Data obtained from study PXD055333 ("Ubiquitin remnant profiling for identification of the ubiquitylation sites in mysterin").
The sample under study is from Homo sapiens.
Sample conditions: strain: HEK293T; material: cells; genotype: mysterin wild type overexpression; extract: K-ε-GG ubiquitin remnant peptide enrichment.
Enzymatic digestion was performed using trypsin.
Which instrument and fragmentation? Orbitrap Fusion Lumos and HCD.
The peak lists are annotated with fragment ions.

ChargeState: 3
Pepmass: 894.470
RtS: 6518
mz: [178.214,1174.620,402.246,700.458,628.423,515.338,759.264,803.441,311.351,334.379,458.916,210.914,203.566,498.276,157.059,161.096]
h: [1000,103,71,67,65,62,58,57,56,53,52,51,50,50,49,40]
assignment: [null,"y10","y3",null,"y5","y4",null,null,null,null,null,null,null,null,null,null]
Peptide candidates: {"GIFETK[GG]FLSQIESDC[Carbamidomethyl]LALLQVR": "weak"}
Measured neutral mass: 2680.388 Da